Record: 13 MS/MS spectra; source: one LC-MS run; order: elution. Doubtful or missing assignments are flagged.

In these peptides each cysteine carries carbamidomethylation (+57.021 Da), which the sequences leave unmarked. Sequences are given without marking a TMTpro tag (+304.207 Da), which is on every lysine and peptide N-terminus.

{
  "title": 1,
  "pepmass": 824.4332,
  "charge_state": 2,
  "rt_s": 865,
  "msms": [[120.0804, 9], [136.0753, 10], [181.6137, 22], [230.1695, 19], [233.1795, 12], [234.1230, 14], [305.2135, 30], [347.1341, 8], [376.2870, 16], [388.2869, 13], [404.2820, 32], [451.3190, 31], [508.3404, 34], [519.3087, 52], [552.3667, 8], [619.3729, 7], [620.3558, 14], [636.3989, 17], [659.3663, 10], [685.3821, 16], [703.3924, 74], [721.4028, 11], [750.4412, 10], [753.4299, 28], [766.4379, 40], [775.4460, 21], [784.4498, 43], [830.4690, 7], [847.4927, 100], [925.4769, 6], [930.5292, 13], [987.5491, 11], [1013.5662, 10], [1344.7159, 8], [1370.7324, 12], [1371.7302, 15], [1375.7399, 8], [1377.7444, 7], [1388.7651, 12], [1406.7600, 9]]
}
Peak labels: y1 +K at 451.3190, y2 +G at 508.3404, y3 +Q at 636.3989, y4 +N at 750.4412, y5 +P at 847.4927, b1 +V at 404.2820, b2 +D at 519.3087, b3 +T at 620.3558, y3-NH3 at 619.3729, y5-NH3 at 830.4690, y6-H3PO4 at 930.5292, b4-H3PO4 at 703.3924, a1 at 376.2870, parent-H3PO4++ at 775.4460, whole tag at 305.2135
Proposed sequence: VDTT[+79.9663]PNQGK, probability 0.99
Modified residues: phosphorylation on T4 | Calculated monoisotopic mass: 1646.8526 Da | Error: -0.5 ppm | Species: Homo sapiens | Order not fixed by the main ion series: none

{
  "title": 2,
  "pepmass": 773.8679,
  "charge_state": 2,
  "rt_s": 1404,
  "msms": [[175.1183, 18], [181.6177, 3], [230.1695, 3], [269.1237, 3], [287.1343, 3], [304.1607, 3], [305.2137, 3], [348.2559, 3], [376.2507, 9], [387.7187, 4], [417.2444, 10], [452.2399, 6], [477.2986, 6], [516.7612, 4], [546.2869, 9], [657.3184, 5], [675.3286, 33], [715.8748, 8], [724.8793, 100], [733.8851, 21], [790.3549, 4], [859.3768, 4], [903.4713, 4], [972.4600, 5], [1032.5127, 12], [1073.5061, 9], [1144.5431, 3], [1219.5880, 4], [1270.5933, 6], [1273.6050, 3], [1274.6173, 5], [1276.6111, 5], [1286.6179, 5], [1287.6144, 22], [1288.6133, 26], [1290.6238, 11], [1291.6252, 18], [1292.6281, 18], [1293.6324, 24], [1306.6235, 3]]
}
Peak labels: y1 +R at 175.1183, y2 +E at 304.1607, y3 +I at 417.2444, y4 +E at 546.2869, y5 +E at 675.3286, y6 +D at 790.3549, b1 +A at 376.2507, b2 +T at 477.2986, y2-NH3 at 287.1343, y5-H2O at 657.3184, y7-H3PO4 at 859.3768, y8-H3PO4 at 972.4600, y9-H3PO4 at 1073.5061, b6-H3PO4 at 903.4713, b7-H3PO4 at 1032.5127, a1 at 348.2559, parent-H3PO4++ at 724.8793, whole tag at 305.2137
Proposed sequence: ATIS[+79.9663]DEEIER, probability 0.99
Modified residues: phosphorylation on S4 | Calculated monoisotopic mass: 1545.7248 Da | Error: -2.3 ppm | Species: Homo sapiens | Order not fixed by the main ion series: I3-S4

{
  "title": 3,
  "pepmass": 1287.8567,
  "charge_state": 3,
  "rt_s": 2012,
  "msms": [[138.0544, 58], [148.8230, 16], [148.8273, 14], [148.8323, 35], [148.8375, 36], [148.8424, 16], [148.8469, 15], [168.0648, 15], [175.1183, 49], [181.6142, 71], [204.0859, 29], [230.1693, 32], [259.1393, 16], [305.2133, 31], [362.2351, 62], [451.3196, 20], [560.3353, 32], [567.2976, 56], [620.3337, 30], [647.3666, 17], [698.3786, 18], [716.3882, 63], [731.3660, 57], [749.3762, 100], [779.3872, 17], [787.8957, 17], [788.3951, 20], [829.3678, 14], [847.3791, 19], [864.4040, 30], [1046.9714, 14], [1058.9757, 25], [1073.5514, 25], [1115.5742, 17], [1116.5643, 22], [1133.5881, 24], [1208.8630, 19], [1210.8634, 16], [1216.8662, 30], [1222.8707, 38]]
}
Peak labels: y1 +R at 175.1183, y6 at 620.3337, y7 +E at 749.3762, y8 +D at 864.4040, y10 +LR at 1133.5881, y10++ at 567.2976, b1 +G at 362.2351, b3 +PT at 560.3353, b4 +S at 647.3666, y2-NH3 at 259.1393, y7-H2O at 731.3660, y8-NH3 at 847.3791, y10-H2O at 1115.5742, y10-NH3 at 1116.5643, y14-H3PO4++ at 787.8957, b5-H3PO4 at 716.3882, whole tag at 305.2133, y14-H3PO4++ 13C at 788.3951
Proposed sequence: GPTSS[+79.9663]PCEEEGDEGEEDRT[+79.9663]SDLRDEASSVTR, probability 0.60; alternatively GPTSS[+79.9663]PCEEEGDEGEEDRTS[+79.9663]DLRDEASSVTR, probability 0.30
The doubt is over which residue is modified.
Species: Homo sapiens

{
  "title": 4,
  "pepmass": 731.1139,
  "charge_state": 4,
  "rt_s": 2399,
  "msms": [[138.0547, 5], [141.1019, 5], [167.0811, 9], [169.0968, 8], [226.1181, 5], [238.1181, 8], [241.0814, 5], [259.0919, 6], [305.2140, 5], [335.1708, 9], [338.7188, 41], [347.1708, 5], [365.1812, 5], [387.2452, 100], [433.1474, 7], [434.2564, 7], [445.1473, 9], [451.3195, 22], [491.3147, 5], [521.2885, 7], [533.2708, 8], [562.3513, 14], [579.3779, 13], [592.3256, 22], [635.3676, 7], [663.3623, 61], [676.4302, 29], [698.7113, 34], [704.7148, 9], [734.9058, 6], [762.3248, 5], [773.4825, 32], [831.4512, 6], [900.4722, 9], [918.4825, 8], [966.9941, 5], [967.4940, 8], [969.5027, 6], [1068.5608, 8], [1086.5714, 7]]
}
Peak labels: y1 +K at 451.3195, y2 +Q at 579.3779, y3 +P at 676.4302, y3++ at 338.7188, y4 +P at 773.4825, y4++ at 387.2452, b1 +E at 434.2564, b2 +S at 521.2885, b3 +A at 592.3256, b4 +A at 663.3623, b6 +PA at 831.4512, b7 +S at 918.4825, b9 +PA at 1086.5714, y2-NH3 at 562.3513, b7-H2O at 900.4722, b9-H2O at 1068.5608, a4 at 635.3676, internal AP-CO at 141.1019, internal AP at 169.0968, internal PQ at 226.1181, internal PAPS[+79.9663] at 433.1474, whole tag at 305.2140
Proposed sequence: ESAAPASPAPS[+79.9663]PAPS[+79.9663]PTPAPPQK, probability 0.40; alternatively ESAAPASPAPSPAPS[+79.9663]PT[+79.9663]PAPPQK, probability 0.30; alternatively ESAAPASPAPS[+79.9663]PAPSPT[+79.9663]PAPPQK, probability 0.25
The doubt is over which residue is modified.
Species: Homo sapiens

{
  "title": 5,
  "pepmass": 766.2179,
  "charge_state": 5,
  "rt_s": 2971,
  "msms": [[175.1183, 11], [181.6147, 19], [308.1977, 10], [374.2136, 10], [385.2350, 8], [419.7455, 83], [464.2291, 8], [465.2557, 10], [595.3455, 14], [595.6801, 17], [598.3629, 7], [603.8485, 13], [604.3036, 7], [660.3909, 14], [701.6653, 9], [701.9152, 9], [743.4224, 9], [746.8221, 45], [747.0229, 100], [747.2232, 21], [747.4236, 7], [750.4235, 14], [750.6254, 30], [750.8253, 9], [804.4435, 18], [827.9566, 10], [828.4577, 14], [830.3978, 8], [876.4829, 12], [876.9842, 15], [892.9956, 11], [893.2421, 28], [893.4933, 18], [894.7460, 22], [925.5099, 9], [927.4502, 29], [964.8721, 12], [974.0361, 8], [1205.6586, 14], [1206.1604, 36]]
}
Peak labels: y1 +R at 175.1183, y3 +AQ at 374.2136, y5 +TE at 604.3036, y7 +PE at 830.3978, y8 +P at 927.4502, y8++ at 464.2291, y12++ at 827.9566, y13++ +P at 876.4829, y20++ at 1205.6586, b3++ +GPR at 308.1977, b5++ +PG at 385.2350, b3-NH3 at 598.3629, b6-H3PO4++ at 419.7455, b10-H3PO4++ at 603.8485, b11-H3PO4++ at 660.3909, internal PGPGR at 465.2557, y12++ 13C at 828.4577, y13++ 13C at 876.9842, y20++ 13C at 1206.1604
Proposed sequence: GPRPGS[+79.9663]PSALLPGPGRPPPPPTKPPETEAQR, probability 0.90
Modified residues: phosphorylation on S6 | Calculated monoisotopic mass: 3826.0540 Da | Error: -0.2 ppm | Species: Homo sapiens | Order not fixed by the main ion series: G1-R3, P4-G5, S6-L11, P12-P18, P20-K23, P25-E26, T27-E28, A29-Q30

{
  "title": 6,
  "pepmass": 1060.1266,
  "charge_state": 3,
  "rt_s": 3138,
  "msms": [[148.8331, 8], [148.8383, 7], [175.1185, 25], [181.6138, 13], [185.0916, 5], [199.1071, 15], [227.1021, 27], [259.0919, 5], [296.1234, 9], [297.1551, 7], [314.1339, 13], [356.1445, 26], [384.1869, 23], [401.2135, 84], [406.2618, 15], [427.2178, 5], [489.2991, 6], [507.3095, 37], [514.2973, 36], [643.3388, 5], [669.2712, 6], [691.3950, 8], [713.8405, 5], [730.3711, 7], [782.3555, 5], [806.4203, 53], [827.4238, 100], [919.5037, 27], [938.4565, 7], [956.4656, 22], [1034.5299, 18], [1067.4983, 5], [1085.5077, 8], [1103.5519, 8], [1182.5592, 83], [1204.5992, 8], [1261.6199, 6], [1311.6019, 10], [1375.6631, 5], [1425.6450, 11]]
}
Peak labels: y1 +R at 175.1185, y3 +PE at 401.2135, y4 +I at 514.2973, y5 +E at 643.3388, y6 +S at 730.3711, y7 +P at 827.4238, y8 +E at 956.4656, y9 +E at 1085.5077, y10 +P at 1182.5592, y11 +E at 1311.6019, y12 +N at 1425.6450, b1 +T at 406.2618, b2 +T at 507.3095, b4 +PS at 691.3950, b5 +D at 806.4203, b6 +L at 919.5037, b7 +D at 1034.5299, y3-NH3 at 384.1869, y8-H2O at 938.4565, y9-H2O at 1067.4983, b2-H2O at 489.2991, b8-H3PO4 at 1103.5519, b9-H3PO4 at 1204.5992, b10-H3PO4 at 1261.6199, b11-H3PO4 at 1375.6631, internal PS at 185.0916, internal TP at 199.1071, internal EP at 227.1021, internal EE at 259.0919, internal EPS-H2O at 296.1234, internal EPS at 314.1339, internal EPE at 356.1445, internal PSEI at 427.2178, internal PEEPSE at 669.2712
Proposed sequence: TTPSDLDS[+79.9663]TGNS[+79.9663]LNEPEEPSEIPER, probability 0.80; alternatively TTPSDLDST[+79.9663]GNS[+79.9663]LNEPEEPSEIPER, probability 0.20
The doubt is over which residue is modified.
Species: Homo sapiens

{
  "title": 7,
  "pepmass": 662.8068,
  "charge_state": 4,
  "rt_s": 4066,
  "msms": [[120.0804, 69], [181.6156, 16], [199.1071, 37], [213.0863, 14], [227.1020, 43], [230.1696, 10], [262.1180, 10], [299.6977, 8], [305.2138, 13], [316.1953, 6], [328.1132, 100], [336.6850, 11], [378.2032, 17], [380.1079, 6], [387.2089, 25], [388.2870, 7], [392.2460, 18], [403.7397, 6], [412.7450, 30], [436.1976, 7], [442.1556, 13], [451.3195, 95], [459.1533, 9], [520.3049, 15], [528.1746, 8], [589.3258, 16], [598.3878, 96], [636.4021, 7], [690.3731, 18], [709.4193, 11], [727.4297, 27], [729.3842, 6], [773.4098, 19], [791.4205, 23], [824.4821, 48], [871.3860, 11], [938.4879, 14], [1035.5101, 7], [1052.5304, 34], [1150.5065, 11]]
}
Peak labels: y1 +K at 451.3195, y2 +F at 598.3878, y2++ at 299.6977, y3 +E at 727.4297, y4 +P at 824.4821, y4++ at 412.7450, b1 +S at 392.2460, b2 +Q at 520.3049, b7 at 1150.5065, y3-H2O at 709.4193, y4-H2O++ at 403.7397, b3-H3PO4 at 589.3258, b4-H3PO4 at 690.3731, b5-H3PO4 at 791.4205, b5-H2O at 871.3860, b6-H3PO4 at 938.4879, b7-H3PO4 at 1052.5304, internal EP-CO at 199.1071, internal PD at 213.0863, internal EP at 227.1020, internal FN at 262.1180, internal PDD at 328.1132, internal NPDD at 442.1556, internal PDDM at 459.1533, immonium F at 120.0804, whole tag at 305.2138
Proposed sequence: SQS[+79.9663]TTFNPDDMSEPEFK, probability 0.90; alternatively SQST[+79.9663]TFNPDDMSEPEFK, probability 0.05
The doubt is over which residue is modified.
Modified residues: phosphorylation on S3 | Calculated monoisotopic mass: 2647.2010 Da | Error: -1.1 ppm | Species: Homo sapiens | Order not fixed by the main ion series: S3-N7, P8-E13

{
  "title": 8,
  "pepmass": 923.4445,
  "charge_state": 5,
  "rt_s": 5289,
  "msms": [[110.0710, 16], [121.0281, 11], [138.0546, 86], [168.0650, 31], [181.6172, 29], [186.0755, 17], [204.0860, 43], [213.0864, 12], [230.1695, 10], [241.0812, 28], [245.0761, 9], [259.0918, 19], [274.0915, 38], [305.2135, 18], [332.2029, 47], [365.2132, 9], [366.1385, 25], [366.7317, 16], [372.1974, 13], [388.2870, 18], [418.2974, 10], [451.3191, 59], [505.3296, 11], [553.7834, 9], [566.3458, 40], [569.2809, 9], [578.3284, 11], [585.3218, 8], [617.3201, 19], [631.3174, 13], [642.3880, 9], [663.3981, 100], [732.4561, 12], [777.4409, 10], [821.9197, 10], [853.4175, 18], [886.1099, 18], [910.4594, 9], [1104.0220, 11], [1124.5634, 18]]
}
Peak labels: y1 +K at 451.3191, y2 +D at 566.3458, y3 +P at 663.3981, y3++ at 332.2029, y4 +N at 777.4409, b2 +SI at 505.3296, b3 +H at 642.3880, b4++ +S at 365.2132, b7 +FM[+15.9949]T at 1124.5634, b8++ +H at 631.3174, b12++ at 853.4175, b12+++ at 569.2809, b7-H2O++ at 553.7834, internal PD at 213.0864, internal EE-H2O at 241.0812, internal DE at 245.0761, internal EE at 259.0918, immonium H at 110.0710, whole tag at 305.2135
Proposed sequence: SIHSFM[+15.9949]THPEFAIEEELPRT[+79.9663]PLLDEEEEENPDK, probability 0.90
Modified residues: oxidation on M6 and phosphorylation on T20 | Calculated monoisotopic mass: 4612.1854 Da | Error: +0.2 ppm | Species: Homo sapiens | Order not fixed by the main ion series: S1-I2, F5-T7, P9-A12, I13-E29

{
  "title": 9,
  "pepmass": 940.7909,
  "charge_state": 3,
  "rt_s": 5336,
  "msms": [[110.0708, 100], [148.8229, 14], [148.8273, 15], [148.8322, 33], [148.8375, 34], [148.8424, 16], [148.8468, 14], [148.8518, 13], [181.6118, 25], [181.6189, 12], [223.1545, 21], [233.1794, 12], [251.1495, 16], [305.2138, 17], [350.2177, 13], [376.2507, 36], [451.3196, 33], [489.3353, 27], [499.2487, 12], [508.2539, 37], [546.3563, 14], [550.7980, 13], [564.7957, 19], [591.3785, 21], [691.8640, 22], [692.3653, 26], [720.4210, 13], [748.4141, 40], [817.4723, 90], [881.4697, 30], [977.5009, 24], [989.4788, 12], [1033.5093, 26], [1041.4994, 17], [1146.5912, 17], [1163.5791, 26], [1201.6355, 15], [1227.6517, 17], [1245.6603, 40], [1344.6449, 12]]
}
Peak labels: y1 +K at 451.3196, y5 at 881.4697, y6 +C at 1041.4994, b1 +A at 376.2507, b2 +I at 489.3353, b3 +G at 546.3563, b5 +SD at 748.4141, y3-CH4SO at 591.3785, y5-CH4SO at 817.4723, y6-CH4SO at 977.5009, y7-CH4SO at 1163.5791, b8-H3PO4 at 1033.5093, b9-H3PO4 at 1146.5912, b10-H3PO4 at 1245.6603, b11-H3PO4++ at 691.8640, a5 at 720.4210, internal HI-CO at 223.1545, internal HI at 251.1495, internal IVH at 350.2177, immonium H at 110.0708, whole tag at 305.2138, b11-H3PO4++ 13C at 692.3653
Proposed sequence: AIGSDTS[+79.9663]DIVHIWCPEGM[+15.9949]K, probability 0.75; alternatively AIGSDT[+79.9663]SDIVHIWCPEGM[+15.9949]K, probability 0.20
The doubt is over which residue is modified.
Species: Homo sapiens

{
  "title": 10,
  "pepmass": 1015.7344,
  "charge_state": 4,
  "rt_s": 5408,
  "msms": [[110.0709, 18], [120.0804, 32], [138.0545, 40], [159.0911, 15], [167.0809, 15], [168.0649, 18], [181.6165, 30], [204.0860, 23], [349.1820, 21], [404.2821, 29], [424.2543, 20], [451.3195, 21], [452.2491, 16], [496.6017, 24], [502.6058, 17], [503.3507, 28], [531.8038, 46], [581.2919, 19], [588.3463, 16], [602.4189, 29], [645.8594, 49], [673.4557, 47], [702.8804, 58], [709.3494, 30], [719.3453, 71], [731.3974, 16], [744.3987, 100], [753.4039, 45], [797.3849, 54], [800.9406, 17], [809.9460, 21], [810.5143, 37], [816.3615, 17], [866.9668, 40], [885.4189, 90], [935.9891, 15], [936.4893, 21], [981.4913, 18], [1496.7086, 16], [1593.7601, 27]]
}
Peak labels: y3 +SSR at 349.1820, y6 +PSW at 719.3453, b1 +V at 404.2821, b2 +V at 503.3507, b3 +V at 602.4189, b4 +A at 673.4557, b5 +H at 810.5143, b7++ +HD at 531.8038, b8++ +L at 588.3463, b9++ +D at 645.8594, b10++ +N at 702.8804, b11++ +T at 753.4039, b11+++ at 502.6058, b12++ +L at 809.9460, b13++ +N at 866.9668, y8-H3PO4 at 885.4189, y14-H3PO4 at 1496.7086, y15-H3PO4 at 1593.7601, y15-H3PO4++ at 797.3849, b11-H2O++ at 744.3987, b12-H2O++ at 800.9406, b15-H2O++ at 981.4913, internal PPSGL at 452.2491, internal PPSGLE at 581.2919, immonium H at 110.0709, immonium F at 120.0804, immonium W at 159.0911
Proposed sequence: VVVAHHDLDNTLNCSFLEPPSGLEQPS[+79.9663]PSWSSR, probability 0.99
Modified residues: phosphorylation on S27 | Calculated monoisotopic mass: 4058.9158 Da | Error: -1.8 ppm | Species: Homo sapiens | Order not fixed by the main ion series: H6-D7, C14-S27, P28-W30, S31-R33

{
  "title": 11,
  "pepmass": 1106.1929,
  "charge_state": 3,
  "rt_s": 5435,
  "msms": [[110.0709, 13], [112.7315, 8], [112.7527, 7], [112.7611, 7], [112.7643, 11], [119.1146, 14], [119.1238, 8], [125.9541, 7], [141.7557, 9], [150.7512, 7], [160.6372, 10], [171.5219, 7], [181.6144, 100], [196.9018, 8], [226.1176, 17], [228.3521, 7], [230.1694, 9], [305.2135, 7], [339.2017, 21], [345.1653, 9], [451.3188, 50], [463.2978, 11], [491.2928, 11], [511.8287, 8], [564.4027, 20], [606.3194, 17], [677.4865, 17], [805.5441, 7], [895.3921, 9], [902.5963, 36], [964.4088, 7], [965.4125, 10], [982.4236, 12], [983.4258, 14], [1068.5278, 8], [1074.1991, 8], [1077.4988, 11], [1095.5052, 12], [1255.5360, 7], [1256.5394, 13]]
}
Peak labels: y1 +K at 451.3188, y2 +I at 564.4027, y3 +L at 677.4865, y4 +Q at 805.5441, y5 +P at 902.5963, b1 +W at 491.2928, b2 +D at 606.3194, b4 +CE at 895.3921, b5 +S at 982.4236, b6 +I at 1095.5052, b7 +C at 1255.5360, b5-H2O at 964.4088, b6-H2O at 1077.4988, a1 at 463.2978, internal PQ at 226.1176, internal PQL at 339.2017, immonium H at 110.0709, whole tag at 305.2135, b5 13C at 983.4258
Proposed sequence: WDCESICSTYS[+79.9663]NLYNHPQLIK, probability 0.25; alternatively WDCESICSTYSNLY[+79.9663]NHPQLIK, probability 0.25; alternatively WDCESICS[+79.9663]TYSNLYNHPQLIK, probability 0.20; alternatively WDCESICST[+79.9663]YSNLYNHPQLIK, probability 0.15
The doubt is over which residue is modified.
Species: Homo sapiens

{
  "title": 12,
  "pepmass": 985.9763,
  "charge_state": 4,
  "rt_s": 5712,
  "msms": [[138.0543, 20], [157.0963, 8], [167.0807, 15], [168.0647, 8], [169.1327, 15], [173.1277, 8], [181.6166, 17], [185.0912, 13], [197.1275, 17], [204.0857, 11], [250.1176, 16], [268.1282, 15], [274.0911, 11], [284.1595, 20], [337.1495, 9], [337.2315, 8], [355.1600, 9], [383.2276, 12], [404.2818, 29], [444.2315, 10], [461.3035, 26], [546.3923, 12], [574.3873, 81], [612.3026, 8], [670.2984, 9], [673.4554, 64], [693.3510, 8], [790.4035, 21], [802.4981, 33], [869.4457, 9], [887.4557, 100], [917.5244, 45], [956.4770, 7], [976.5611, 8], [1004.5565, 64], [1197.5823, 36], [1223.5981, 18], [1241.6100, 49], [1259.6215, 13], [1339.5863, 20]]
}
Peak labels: y7 at 693.3510, y8 +P at 790.4035, y9 +P at 887.4557, y9++ at 444.2315, y13 at 1339.5863, y13++ at 670.2984, b1 +V at 404.2818, b2 +G at 461.3035, b3 +L at 574.3873, b4 +V at 673.4554, b5 +E at 802.4981, b6 +D at 917.5244, b7 +S at 1004.5565, y9-H2O at 869.4457, y10-H3PO4 at 956.4770, y13-H3PO4 at 1241.6100, a3 at 546.3923, a7 at 976.5611, internal SP-CO at 157.0963, internal SP-H2O at 167.0807, internal PV-CO at 169.1327, internal SP at 185.0912, internal PV at 197.1275, internal SPV at 284.1595, internal SPVV at 383.2276
Proposed sequence: VGLVEDSPSTAGDGDDSPVVSLTVPSTS[+79.9663]PPSSSGLSR, probability 0.85
Modified residues: phosphorylation on S28 | Calculated monoisotopic mass: 3939.8799 Da | Error: -1.0 ppm | Species: Homo sapiens | Order not fixed by the main ion series: P8-V24, P25-S28, S31-R37

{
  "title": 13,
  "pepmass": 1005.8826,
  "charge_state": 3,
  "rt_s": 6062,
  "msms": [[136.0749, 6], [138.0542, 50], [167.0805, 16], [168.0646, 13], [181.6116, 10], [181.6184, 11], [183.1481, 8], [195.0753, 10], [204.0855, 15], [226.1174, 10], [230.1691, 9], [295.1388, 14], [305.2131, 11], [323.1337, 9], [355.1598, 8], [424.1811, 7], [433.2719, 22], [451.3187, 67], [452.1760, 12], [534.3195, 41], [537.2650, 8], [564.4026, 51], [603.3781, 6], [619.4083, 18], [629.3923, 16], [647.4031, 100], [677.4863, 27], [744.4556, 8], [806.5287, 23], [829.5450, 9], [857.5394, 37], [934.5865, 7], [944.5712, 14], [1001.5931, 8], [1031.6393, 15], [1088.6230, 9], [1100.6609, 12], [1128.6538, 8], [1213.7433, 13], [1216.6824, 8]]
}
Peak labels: y1 +K at 451.3187, y2 +L at 564.4026, y3 +L at 677.4863, y4 +E at 806.5287, y5 +Q at 934.5865, y6 +P at 1031.6393, b1 +Q at 433.2719, b2 +T at 534.3195, b3 +L at 647.4031, b4 +P at 744.4556, b5 +I at 857.5394, b6 +S at 944.5712, b7 +G at 1001.5931, b8 +S at 1088.6230, b9 +Q at 1216.6824, y7-H3PO4 at 1100.6609, y8-H3PO4 at 1213.7433, b3-H2O at 629.3923, a3 at 619.4083, a5 at 829.5450, internal PQ at 226.1174, internal PQE at 355.1598, whole tag at 305.2131
Proposed sequence: QTLPISGSQTGSSGVIS[+79.9663]PQELLK, probability 0.99
Modified residues: phosphorylation on S17 | Calculated monoisotopic mass: 3014.6186 Da | Error: +2.4 ppm | Species: Homo sapiens | Order not fixed by the main ion series: T10-S17

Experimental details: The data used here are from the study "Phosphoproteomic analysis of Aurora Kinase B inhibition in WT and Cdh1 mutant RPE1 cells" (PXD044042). Sample species: Homo sapiens. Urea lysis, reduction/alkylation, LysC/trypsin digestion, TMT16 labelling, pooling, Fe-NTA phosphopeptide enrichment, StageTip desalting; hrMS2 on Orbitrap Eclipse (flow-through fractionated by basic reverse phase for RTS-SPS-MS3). Conditions of this sample: strain: RPE1; material: cells; tmt mix: wild type and Cdh1 mutant, barasertib and untreated. The protein sample was treated with trypsin for digestion. Acquired on Orbitrap Eclipse with HCD.